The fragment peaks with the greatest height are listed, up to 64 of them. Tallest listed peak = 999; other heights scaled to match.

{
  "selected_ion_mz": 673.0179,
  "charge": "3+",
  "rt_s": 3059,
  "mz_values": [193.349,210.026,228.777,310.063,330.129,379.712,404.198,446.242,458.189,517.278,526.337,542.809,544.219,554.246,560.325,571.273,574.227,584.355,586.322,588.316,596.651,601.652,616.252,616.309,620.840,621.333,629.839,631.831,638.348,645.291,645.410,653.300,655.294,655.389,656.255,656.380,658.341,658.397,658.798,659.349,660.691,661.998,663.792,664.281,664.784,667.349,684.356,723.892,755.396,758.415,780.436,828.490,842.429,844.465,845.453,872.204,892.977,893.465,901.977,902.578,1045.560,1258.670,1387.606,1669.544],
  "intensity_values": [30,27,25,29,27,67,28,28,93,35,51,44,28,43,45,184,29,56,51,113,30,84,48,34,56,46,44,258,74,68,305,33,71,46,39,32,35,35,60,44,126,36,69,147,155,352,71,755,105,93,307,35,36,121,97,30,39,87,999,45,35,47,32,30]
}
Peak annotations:
y10^2	588.316
y11^2	631.831
y12^2	667.349
y13^2	723.892
y14^2	780.436
y15^2	844.465
y16^2	901.977
y16^3	601.652
b3	330.129
b4	458.189
b5	571.273
b6	684.356
b7	755.396
b8	842.429
y5-NH3	616.309
y12-H2O^2	658.341
y16-H2O^2	892.977
y16-NH3^2	893.465
b5-NH3	554.246
Potential peptides: {"DVDQLLASMQGILSENKR": 0.90}
PTMs: none | Elemental formula: C84H145N25O30S | Monoisotopic mass: 2016.0310 Da | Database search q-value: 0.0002 | Organism: Staphylococcus aureus | Residues whose order the peaks leave open: D1-V2, M9-R18

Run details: The sample material stems from Staphylococcus aureus. Sample details: strain: USA300 JE2; material: cells; medium: tryptic soy agar with 100 mM MgCl2; time: 24 h growth; extract: streptavidin enrichment of probe-labelled proteins. The digest was prepared with trypsin. The measurements used LTQ Orbitrap as the mass spectrometer and CID for fragmentation.